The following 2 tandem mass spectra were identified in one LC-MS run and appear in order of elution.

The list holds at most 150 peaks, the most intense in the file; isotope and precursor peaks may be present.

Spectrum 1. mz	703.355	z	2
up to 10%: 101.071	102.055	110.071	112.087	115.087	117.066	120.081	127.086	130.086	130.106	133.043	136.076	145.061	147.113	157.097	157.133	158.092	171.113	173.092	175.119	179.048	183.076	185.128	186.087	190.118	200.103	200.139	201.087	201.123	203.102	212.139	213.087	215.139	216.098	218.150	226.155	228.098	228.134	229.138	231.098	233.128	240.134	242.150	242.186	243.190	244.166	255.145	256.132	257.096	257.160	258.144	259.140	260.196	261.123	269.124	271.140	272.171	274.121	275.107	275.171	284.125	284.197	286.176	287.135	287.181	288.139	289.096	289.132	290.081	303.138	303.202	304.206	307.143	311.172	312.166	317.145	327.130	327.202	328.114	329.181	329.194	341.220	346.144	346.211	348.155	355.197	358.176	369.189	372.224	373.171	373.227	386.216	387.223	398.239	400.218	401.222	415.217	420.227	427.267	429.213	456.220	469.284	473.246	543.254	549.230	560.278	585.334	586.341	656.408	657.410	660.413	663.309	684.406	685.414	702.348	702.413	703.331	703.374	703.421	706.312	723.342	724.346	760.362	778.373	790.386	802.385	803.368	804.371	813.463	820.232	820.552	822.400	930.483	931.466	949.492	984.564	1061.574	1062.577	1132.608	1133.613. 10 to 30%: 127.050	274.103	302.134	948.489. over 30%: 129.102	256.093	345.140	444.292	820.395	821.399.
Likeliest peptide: [+43.0058]-TEALKPYSSGGPR
Assignment confidence: 0.99
Cleavages seen: 12 of 12
Order not shown by the fragments: none
Peak assignments: 175.119 is y1, 272.171 is y2, 329.194 is y3, 386.216 is y4, 473.246 is y5, 560.278 is y6, 723.342 is y7, 820.395 is y8, 948.489 is y9, 1061.574 is y10, 1132.608 is y11, 145.061 is b1, 274.103 is b2, 345.140 is b3, 158.092 is y1-NH3, 255.145 is y2-NH3, 312.166 is y3-NH3, 369.189 is y4-NH3, 456.220 is y5-NH3, 543.254 is y6-NH3, 706.312 is y7-NH3, 802.385 is y8-H2O, 803.368 is y8-NH3, 930.483 is y9-H2O, 931.466 is y9-NH3, 256.093 is b2-H2O, 327.130 is b3-H2O, 117.066 is a1, 317.145 is a3, 157.133 is AL-CO internal, 173.092 is EA-CO internal, 183.076 is EA-H2O internal, 185.128 is AL internal, 201.087 is EA internal, 226.155 is KP internal, 233.128 is PY-CO internal, 242.186 is LK internal, 261.123 is PY internal, 348.155 is PYS internal, 549.230 is PYSSGG internal, 102.055 is Imm-E, 112.087 is Imm-R-NH3, 136.076 is Imm-Y, 243.190 is LK internal iso1, 257.096 is b2-H2O iso1, 275.107 is b2 iso1, 346.144 is b3 iso1, 724.346 is y7 iso1, 804.371 is y8-NH3 iso1, 821.399 is y8 iso1, 822.400 is y8 iso2, 949.492 is y9 iso1, 1062.577 is y10 iso1, 1133.613 is y11 iso1

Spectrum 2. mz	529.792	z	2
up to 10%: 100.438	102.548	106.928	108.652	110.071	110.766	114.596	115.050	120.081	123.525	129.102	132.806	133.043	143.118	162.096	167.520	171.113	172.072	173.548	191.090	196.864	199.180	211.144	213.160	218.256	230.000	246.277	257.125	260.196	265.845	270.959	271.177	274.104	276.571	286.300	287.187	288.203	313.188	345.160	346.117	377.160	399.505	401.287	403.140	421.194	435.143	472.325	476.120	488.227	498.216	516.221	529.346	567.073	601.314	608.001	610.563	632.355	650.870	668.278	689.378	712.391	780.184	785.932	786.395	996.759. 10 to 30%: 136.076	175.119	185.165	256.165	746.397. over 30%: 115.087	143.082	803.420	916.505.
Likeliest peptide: [+43.0058]-VLGGGC[+57.0215]ALLR
Assignment confidence: 0.99
Cleavages seen: 9 of 9
Order not shown by the fragments: none
Peak assignments: 175.119 is y1, 288.203 is y2, 401.287 is y3, 472.325 is y4, 632.355 is y5, 689.378 is y6, 746.397 is y7, 803.420 is y8, 916.505 is y9, 143.082 is b1, 256.165 is b2, 313.188 is b3, 271.177 is y2-NH3, 786.395 is y8-NH3, 115.087 is a1, 115.050 is GG internal, 143.118 is LG-CO internal, 171.113 is LG internal, 172.072 is GGG internal, 345.160 is C[+57.0215]AL internal, 346.117 is GGC[+57.0215]A internal, 133.043 is Imm-C(cam)

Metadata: The sample comes from Homo sapiens. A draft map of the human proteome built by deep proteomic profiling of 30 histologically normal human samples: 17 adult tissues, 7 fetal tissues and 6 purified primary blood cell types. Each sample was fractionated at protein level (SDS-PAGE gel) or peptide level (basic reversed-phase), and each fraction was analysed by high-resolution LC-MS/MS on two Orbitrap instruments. Experimental condition: clinical group: histologically normal; time: adult; material: monocytes; extract: basic reversed-phase peptide fractionation; method: basic reversed-phase fractionation, LTQ Orbitrap Velos; fraction: 18. Fragmentation mode: HCD.